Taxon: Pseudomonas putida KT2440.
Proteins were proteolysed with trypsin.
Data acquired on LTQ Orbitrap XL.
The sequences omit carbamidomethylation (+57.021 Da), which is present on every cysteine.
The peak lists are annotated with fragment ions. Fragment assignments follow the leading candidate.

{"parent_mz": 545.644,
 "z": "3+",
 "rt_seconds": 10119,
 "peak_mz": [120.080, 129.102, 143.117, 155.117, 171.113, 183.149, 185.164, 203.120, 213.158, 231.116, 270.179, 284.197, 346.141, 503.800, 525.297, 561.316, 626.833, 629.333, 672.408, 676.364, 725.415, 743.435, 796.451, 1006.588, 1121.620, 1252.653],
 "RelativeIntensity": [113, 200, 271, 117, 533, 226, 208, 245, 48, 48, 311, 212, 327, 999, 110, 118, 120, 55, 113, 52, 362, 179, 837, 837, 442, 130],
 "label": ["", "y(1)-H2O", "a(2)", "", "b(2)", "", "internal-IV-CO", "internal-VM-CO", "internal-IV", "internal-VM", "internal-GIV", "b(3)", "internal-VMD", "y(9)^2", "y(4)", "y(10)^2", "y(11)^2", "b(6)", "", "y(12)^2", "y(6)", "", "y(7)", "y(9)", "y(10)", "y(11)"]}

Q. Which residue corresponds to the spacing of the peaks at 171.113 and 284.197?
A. A residue mass of 113.084, that of leucine or isoleucine (L/I), matches the observed gap of 113.084.

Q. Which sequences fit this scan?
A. {"LGIVMDPIASISYKK": "99%"}

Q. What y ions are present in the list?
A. y4, y6, y7, y9, y10, y11 and y12.

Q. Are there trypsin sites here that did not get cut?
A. Yes; the enzyme missed 1, after K14.

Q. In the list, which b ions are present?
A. b2, b3 and b6.